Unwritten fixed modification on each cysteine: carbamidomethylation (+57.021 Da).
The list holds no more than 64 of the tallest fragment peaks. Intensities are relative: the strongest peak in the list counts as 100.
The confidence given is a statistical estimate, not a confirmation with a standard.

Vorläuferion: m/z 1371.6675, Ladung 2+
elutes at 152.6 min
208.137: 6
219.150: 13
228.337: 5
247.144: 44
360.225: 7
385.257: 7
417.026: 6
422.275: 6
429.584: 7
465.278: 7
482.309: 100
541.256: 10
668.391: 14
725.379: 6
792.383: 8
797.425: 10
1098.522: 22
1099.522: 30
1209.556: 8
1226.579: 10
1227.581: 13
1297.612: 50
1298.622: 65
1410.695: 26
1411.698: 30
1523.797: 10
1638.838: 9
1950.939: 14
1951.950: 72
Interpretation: VFLTDTDPSENLIAQGEDEWPPLR, 0.99
Explained intensity: 79%
Cleavages seen: 12 of 23
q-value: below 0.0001
Protein match: LLGL scribble cell polarity complex component 2 (Llgl2, Q3TJ91)
Peaks accounted for: y4 = 482.309, y11+i = 1298.622, y11 = 1297.612, b2 = 247.144, y9+i = 1099.522, y12+i = 1411.698, y12 = 1410.695, y9 = 1098.522, y5 = 668.391, y17 = 1950.939, y10+i = 1227.581, a2 = 219.150, y13 = 1523.797, y10 = 1226.579, y6 = 797.425, y10-NH3 = 1209.556, b7 = 792.383, b3 = 360.225, y4-NH3 = 465.278, y3 = 385.257

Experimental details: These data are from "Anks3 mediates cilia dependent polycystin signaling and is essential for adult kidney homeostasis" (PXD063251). The sample analysed here came from Mus musculus. Conditions of this sample: strain: Pkd1 flox/flox; Pax8rtTA; TetOCre; material: primary kidney cell culture; extract: anti-Anks3 immunoprecipitate, 75 kDa gel band. Protease for the digest: trypsin. The instrument in this experiment was Q Exactive Plus.